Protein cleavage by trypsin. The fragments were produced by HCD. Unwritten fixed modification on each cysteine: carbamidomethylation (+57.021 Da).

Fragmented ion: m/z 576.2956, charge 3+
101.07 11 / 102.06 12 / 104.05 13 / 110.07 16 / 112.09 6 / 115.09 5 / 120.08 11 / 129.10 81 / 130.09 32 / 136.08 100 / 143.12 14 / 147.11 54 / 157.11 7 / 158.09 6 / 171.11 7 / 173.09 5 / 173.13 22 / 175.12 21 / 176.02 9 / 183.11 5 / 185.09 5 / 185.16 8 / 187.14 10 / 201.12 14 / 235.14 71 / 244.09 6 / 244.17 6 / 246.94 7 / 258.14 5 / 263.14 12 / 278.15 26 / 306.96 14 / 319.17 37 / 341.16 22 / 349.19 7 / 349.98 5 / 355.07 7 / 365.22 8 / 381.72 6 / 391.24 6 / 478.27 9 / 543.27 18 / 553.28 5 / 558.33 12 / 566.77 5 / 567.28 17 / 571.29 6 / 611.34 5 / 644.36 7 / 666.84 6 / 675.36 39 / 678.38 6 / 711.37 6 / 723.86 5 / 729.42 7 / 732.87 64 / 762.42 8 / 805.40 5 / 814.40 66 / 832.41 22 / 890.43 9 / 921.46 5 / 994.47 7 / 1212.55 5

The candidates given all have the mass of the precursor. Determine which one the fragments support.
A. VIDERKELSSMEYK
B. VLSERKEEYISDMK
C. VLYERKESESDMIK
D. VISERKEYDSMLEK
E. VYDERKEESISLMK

Answer: E
Ion matches (b and y): 2 for A, 3 for B, 3 for C, 2 for D and 9 for E.

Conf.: secure
Ions assigned: [(136.08, "imm(Y)"), (129.10, "y1-H2O"), (235.14, "a2"), (814.40, "y13^2"), (732.87, "y12^2"), (147.11, "y1"), (675.36, "y11^2"), (130.09, "y1-NH3"), (278.15, "y2"), (173.13, "int(SI-CO)"), (543.27, "y13^3"), (201.12, "int(SI)"), (104.05, "imm(M)"), (263.14, "b2"), (102.06, "imm(E)"), (478.27, "y4"), (391.24, "y3"), (112.09, "imm(R-NH3)"), (678.38, "y6"), (723.86, "y12-H2O^2"), (183.11, "int(SI-H2O)"), (805.40, "y13-H2O^2"), (258.14, "int(KE)")]